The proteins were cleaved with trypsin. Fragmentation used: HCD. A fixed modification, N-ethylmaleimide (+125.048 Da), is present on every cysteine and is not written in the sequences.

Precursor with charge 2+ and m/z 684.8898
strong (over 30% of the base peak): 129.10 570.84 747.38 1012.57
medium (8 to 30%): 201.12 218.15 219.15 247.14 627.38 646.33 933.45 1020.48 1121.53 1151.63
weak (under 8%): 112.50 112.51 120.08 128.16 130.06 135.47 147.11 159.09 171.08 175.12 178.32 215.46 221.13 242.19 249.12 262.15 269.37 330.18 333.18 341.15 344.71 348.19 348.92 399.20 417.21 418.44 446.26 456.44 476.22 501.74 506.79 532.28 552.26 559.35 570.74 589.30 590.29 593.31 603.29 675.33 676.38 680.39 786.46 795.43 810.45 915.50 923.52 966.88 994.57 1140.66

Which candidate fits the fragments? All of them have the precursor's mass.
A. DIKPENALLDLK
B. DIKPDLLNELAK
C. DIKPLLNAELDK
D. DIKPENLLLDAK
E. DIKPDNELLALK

(D)

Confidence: 0.99
Labelled peaks: {"129.10": "y1-H2O", "147.11": "y1", "201.12": "a2", "218.15": "y2", "242.19": "int IK", "333.18": "y3", "341.15": "int PEN", "446.26": "y4", "506.79": "y9++", "559.35": "y5", "570.84": "y10++", "627.38": "y11++", "676.38": "precursor-NH3++", "680.39": "int PENLLL", "786.46": "y7", "810.45": "b7", "923.52": "b8", "994.57": "y9-H2O", "1012.57": "y9", "1140.66": "y10", "1151.63": "b10"}
Probable co-eluting peptide: VFTSWTGGGAAASR (2+, m/z 684.34): y1 175.12, b2 247.14, y2 262.15, b3 348.19, y6 532.28, y7 589.30, y8 646.33, y9 747.38, y10 933.45, y11 1020.48, y12 1121.53